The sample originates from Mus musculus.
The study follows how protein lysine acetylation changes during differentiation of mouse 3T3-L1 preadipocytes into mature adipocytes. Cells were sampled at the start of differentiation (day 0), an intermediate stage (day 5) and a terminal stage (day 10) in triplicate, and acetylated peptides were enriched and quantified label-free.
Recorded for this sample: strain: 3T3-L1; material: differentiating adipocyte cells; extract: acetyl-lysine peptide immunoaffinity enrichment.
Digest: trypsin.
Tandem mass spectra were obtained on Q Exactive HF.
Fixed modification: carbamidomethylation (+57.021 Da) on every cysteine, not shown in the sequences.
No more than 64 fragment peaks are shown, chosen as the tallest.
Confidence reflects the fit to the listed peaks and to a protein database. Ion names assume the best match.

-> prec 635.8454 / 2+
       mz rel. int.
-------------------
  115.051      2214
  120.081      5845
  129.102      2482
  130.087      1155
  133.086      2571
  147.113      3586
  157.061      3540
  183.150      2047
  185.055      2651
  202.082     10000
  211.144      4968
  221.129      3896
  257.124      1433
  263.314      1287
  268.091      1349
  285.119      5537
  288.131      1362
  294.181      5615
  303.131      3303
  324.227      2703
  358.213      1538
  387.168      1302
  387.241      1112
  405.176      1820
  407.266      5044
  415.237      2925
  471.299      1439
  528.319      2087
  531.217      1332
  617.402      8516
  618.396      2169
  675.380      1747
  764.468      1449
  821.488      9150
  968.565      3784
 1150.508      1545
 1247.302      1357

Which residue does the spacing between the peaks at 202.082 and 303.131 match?
Observed difference: 101.049. Matching residue: threonine (T). Residue mass: 101.048.

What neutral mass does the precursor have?
1269.676 Da. Working: subtract the proton mass 1.00728 from the m/z, then multiply by 2.

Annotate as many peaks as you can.
* 147.113 = y1
* 294.181 = y2
* 407.266 = y3
* 617.402 = y5
* 764.468 = y6
* 821.488 = y7
* 968.565 = y8
* 202.082 = b2
* 303.131 = b3
* 129.102 = y1-H2O
* 130.087 = y1-NH3
* 185.055 = b2-NH3
* 285.119 = b3-H2O
* 183.150 = internal-PI-CO
* 211.144 = internal-PI
* 324.227 = internal-PII
* 358.213 = internal-FPI
* 415.237 = internal-GFPI
* 471.299 = internal-FPII
* 120.081 = imm(F)

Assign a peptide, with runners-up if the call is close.
SNTFGFPIIFK (prob. 0.99)

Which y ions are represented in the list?
y1, y2, y3, y5, y6, y7 and y8.

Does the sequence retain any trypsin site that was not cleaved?
Missed sites: 0.

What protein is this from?
Pyruvate carboxylase, mitochondrial (Pc, Q05920), residues 184 to 194; the same sequence is also encoded elsewhere (other genes: 1).